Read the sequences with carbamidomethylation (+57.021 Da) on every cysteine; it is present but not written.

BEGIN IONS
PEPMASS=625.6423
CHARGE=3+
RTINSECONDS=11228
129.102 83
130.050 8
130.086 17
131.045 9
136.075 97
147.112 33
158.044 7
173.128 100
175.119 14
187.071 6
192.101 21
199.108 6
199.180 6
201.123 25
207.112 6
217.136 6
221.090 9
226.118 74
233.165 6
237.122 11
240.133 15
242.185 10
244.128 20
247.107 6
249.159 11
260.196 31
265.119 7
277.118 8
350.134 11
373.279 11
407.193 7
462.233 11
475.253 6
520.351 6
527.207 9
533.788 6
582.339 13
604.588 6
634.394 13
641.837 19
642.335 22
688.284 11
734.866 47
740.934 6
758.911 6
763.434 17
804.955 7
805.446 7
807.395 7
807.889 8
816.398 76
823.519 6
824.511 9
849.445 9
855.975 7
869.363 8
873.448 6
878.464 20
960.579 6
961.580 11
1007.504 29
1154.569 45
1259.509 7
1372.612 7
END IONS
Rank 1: (carb)-SIYGEKFEDENFILK [firm, 99%]
Modifications: carbamylation on the N-terminus | Elemental formula: C86H127N19O28 | Calculated mass: 1873.9098 Da | Precursor error: -2.5 ppm | Share of listed intensity explained: 65% | Residues whose order the peaks leave open: G4-E5
Assigned peaks: 147.112 is y1; 260.196 is y2; 373.279 is y3; 520.351 is y4; 634.394 is y5; 763.434 is y6; 878.464 is y7; 1007.504 is y8; 1154.569 is y9; 641.837 is y10++; 734.866 is y12++; 816.398 is y13++; 131.045 is b1; 244.128 is b2; 407.193 is b3; 129.102 is y1-H2O; 130.086 is y1-NH3; 242.185 is y2-H2O; 807.395 is y13-H2O++; 807.889 is y13-NH3++; 226.118 is b2-H2O; 187.071 is internal GE; 221.090 is internal YG; 277.118 is internal FE; 350.134 is internal YGE; 462.233 is internal GEKF; 136.075 is Imm-Y; 642.335 is y10++ iso1

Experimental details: Taxon: Homo sapiens. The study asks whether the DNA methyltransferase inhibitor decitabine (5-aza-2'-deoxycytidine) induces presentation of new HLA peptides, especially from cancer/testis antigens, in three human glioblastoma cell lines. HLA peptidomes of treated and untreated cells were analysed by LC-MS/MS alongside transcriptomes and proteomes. Sample conditions: material: glioblastoma cell line cells. Which fragmentation method? HCD.